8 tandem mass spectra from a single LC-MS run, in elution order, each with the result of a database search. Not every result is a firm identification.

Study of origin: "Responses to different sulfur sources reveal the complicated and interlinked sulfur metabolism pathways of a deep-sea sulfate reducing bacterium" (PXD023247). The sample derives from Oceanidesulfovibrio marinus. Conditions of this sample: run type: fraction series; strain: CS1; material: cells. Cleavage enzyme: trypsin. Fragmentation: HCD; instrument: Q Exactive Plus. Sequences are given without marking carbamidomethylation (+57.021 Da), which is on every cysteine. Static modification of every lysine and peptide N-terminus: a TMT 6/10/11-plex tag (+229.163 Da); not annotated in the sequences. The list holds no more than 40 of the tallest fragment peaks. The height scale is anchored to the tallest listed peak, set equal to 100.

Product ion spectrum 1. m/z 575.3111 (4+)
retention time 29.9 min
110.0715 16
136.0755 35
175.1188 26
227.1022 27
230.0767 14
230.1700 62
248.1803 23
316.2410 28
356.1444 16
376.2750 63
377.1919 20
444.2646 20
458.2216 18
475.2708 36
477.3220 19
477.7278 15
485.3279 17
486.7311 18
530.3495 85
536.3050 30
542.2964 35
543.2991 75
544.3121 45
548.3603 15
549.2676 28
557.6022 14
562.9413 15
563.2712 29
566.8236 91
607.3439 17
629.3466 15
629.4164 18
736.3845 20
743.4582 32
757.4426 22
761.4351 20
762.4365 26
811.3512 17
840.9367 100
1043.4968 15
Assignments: nothing assigned
Suggested sequence: unassigned
Neutral mass: 2297.215 Da

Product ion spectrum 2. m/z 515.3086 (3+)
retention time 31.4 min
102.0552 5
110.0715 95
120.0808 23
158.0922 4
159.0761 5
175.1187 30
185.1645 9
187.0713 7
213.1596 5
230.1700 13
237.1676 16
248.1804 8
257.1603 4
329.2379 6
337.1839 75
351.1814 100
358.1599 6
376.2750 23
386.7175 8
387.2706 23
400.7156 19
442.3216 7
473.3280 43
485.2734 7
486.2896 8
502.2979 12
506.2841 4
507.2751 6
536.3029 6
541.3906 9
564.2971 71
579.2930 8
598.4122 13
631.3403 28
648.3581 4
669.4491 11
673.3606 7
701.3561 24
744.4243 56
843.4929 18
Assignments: 376.28 = y1 +K | 473.33 = y2 +P | 237.17 = y2(2+) | 329.24 = b1 +V | 442.32 = b2 +L | 541.39 = b3 +V | 598.41 = b4 +G | 669.45 = b5 +A | 230.17 = cleaved tag
Suggested sequence: VLVGATGQ[+0.9840]DPK - good
Molecular formula: C63[13C]8H120N14[15N]2O21
Calculated monoisotopic mass: 1542.9023 Da
Source protein: Iron-sulfur cluster carrier protein (DQK91_17290, A0A6P1ZEL3)
Residues: 382-392
Neutral mass: 1542.904 Da
Stretches of unproven order: T6-D9

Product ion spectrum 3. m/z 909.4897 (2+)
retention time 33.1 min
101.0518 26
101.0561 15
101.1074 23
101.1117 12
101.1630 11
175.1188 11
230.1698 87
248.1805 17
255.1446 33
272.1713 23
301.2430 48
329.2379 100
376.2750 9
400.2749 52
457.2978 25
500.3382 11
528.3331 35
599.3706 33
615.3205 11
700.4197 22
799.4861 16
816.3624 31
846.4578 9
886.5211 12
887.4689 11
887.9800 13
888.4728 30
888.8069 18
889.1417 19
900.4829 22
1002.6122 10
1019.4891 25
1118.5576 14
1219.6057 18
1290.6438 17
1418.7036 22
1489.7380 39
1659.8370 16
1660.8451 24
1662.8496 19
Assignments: 175.12 = y1 +R | 272.17 = y2 +P | 615.32 = y6 | 1019.49 = y9 +SVW[+31.9898] | 1118.56 = y10 +V | 1219.61 = y11 +T | 1290.64 = y12 +A | 1418.70 = y14 +GA | 1489.74 = y15 +A | 329.24 = b1 +V | 400.27 = b2 +A | 457.30 = b3 +G | 528.33 = b4 +A | 599.37 = b5 +A | 700.42 = b6 +T | 799.49 = b7 +V | 886.52 = b8 +S | 255.14 = y2-NH3 | 816.36 = y7-NH3 | 301.24 = a1 | 500.34 = a4 | 900.48 = p-H2O(2+) | 230.17 = cleaved tag
Suggested sequence: VAGAATVSVW[+31.9898]GTGQPR - good
Molecular formula: C76[13C]4H129N22[15N]O25
Calculated monoisotopic mass: 1816.9635 Da
Source protein: GDP-L-fucose synthase (fcl, A0A6P1ZLX3)
Residues: 194-209
Neutral mass: 1816.965 Da
Stretches of unproven order: V9-W10, G11-Q14

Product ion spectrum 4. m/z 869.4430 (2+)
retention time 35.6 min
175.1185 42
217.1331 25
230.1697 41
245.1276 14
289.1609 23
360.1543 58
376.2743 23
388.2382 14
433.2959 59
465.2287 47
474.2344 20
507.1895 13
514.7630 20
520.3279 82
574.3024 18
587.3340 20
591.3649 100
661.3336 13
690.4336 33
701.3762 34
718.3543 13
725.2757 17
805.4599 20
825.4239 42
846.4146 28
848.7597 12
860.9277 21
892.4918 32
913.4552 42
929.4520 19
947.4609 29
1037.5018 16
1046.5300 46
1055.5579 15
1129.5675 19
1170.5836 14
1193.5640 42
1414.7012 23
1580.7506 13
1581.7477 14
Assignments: 175.12 = y1 +R | 289.16 = y2 +N | 825.42 = y6 | 1037.50 = y8 +PD | 388.24 = b2 +GT | 587.33 = b4 +AQ | 701.38 = b5 +N | 913.46 = b7 +PD | 860.93 = p-NH3(2+) | 230.17 = cleaved tag
Suggested sequence: GTAQNPDIFFQ[+0.9840]NR - fair; else GTAQNPDIFFQN[+0.9840]R - speculative
The peaks do not settle the modification site.
Source protein: Pyruvate:ferredoxin oxidoreductase (nifJ, A0ABX6NC80)
Residues: 217-229
Neutral mass: 1736.871 Da

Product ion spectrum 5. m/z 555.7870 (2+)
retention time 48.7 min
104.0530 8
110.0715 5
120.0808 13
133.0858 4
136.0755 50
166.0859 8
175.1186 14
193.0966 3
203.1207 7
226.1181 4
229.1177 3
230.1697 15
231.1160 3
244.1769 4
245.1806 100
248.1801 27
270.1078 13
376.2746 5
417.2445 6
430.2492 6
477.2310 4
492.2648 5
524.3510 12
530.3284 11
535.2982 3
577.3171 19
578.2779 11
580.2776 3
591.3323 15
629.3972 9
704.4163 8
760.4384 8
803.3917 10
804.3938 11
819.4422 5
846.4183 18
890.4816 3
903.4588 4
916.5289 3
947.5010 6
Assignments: 166.09 = y1 +F | 430.25 = b2 +EA | 577.32 = b3 +F | 846.42 = b6 +PGD | 120.08 = imm. F | 230.17 = cleaved tag
Suggested sequence: EAFPGDVF - fair
Neutral mass: 1109.559 Da

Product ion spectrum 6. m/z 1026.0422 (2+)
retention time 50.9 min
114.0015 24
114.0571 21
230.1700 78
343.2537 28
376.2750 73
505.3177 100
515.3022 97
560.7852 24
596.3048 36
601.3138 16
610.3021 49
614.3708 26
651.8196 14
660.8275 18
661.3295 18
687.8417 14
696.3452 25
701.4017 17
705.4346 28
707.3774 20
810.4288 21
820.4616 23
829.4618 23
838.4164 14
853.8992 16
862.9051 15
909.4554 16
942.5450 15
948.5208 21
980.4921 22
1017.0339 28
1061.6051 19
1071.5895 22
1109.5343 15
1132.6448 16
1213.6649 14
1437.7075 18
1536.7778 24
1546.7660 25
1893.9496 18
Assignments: 376.28 = y1 +K | 505.32 = y2 +E | 707.38 = y4 +SD | 838.42 = y5 +M | 909.46 = y6 +A | 980.49 = y7 +A | 1109.53 = y8 +E | 1437.71 = y12 | 1536.78 = y13 +V | 343.25 = b1 +L | 515.30 = b3 +GD | 614.37 = b4 +V | 701.40 = b5 +S | 829.46 = b7 +GA | 942.55 = b8 +L | 1071.59 = b9 +E | 1213.66 = b11 +AA | 1546.77 = b14 +MSD | 1017.03 = p-H2O(2+) | 230.17 = cleaved tag
Suggested sequence: LGDVSGALEAAMSDEK - firm
Molecular formula: C81[13C]8H149N19[15N]2O31S
Calculated monoisotopic mass: 2050.0658 Da
Source protein: Adenylosuccinate synthetase (purA, A0ABX6NJT5)
Residues: 203-218
Neutral mass: 2050.070 Da
Stretches of unproven order: G2-D3, G6-A7, S13-D14

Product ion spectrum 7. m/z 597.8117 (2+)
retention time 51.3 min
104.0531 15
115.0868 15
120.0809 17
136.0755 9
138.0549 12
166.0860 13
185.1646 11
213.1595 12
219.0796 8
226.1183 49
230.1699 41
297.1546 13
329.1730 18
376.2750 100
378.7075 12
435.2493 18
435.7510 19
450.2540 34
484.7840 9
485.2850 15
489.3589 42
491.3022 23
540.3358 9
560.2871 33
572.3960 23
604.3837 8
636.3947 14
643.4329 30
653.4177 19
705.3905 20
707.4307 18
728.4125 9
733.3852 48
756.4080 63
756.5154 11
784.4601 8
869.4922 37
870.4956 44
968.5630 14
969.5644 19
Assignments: 166.09 = y1 +F | 450.25 = b2 +GY | 733.39 = b4 +PW | 705.39 = a4 | 120.08 = imm. F | 136.08 = imm. Y | 230.17 = cleaved tag
Suggested sequence: GYPWPQAF - tentative
Neutral mass: 1193.609 Da

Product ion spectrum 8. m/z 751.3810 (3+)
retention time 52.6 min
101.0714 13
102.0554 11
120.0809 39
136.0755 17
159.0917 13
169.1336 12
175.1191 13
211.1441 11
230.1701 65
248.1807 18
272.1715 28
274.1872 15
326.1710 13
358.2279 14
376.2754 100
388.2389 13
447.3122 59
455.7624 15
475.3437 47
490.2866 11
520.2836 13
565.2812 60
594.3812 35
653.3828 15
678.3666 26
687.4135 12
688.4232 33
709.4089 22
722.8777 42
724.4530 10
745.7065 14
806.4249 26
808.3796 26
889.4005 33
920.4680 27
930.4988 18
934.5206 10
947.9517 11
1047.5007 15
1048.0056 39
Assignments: 376.28 = y1 +K | 475.34 = y2 +V | 520.28 = y7(2+) | 722.88 = y10(2+) +YLE | 947.95 = y14(2+) | 358.23 = b1 +Q | 808.38 = b5 | 745.71 = p-NH3(3+) | 101.07 = imm. Q | 102.06 = imm. E | 120.08 = imm. F | 136.08 = imm. Y | 230.17 = cleaved tag
Suggested sequence: QGFMDYLEEQGLDVK with a sodium ion in place of a proton (+21.982 Da); the site is not settled - speculative
Neutral mass: 2251.121 Da